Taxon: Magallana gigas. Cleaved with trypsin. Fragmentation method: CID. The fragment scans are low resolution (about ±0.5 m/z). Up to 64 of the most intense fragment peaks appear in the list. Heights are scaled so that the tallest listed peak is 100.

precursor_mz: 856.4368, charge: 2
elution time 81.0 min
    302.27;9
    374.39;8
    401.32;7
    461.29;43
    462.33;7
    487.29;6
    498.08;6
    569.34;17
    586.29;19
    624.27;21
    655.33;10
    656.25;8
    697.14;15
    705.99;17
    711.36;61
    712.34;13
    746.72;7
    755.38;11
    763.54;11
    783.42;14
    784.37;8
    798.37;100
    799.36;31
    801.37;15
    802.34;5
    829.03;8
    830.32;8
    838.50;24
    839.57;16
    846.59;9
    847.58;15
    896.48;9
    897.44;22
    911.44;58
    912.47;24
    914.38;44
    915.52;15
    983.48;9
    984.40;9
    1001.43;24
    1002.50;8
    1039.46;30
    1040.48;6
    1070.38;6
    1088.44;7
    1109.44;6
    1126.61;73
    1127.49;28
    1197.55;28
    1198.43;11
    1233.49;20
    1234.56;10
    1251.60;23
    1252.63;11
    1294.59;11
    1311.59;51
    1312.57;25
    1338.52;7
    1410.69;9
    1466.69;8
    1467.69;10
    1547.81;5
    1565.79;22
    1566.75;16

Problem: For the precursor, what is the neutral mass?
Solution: Subtract 1.00728 from the m/z and multiply the result by 2: 1710.859 Da.

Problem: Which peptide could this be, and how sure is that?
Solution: AMVVNASQLSSYSQVK [firm, 99%]

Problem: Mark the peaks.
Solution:
mz,ion
302.27,b_3
374.39,y_3
401.32,b_4
461.29,y_4
462.33,y_4 iso1
487.29,a_5
498.08,b_5-NH3
569.34,b_6-NH3
586.29,b_6
624.27,y_5
655.33,b_7-H2O
705.99,y_13^2
711.36,y_6
712.34,y_6 iso1
755.38,y_14^2
783.42,b_8-H2O
798.37,y_7
799.36,y_7 iso1
801.37,b_8
802.34,b_8 iso1
847.58,prec-H2O^2
896.48,b_9-H2O
897.44,b_9-NH3
911.44,y_8
912.47,y_8 iso1
914.38,b_9
915.52,b_9 iso1
983.48,b_10-H2O
984.40,b_10-NH3
1001.43,b_10
1002.50,b_10 iso1
1039.46,y_9
1040.48,y_9 iso1
1070.38,b_11-H2O
1088.44,b_11
1109.44,y_10-NH3
1126.61,y_10
1127.49,y_10 iso1
1197.55,y_11
1198.43,y_11 iso1
1233.49,b_12-H2O
1251.60,b_12
1252.63,b_12 iso1
1294.59,y_12-NH3
1311.59,y_12
1312.57,y_12 iso1
1338.52,b_13
1410.69,y_13
1466.69,b_14
1547.81,b_15-H2O
1565.79,b_15
1566.75,b_15 iso1

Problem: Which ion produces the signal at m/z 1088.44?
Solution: At m/z 1088.44: b_11, corresponding to the first 11 residues (AMVVNASQLSS), charge 1+.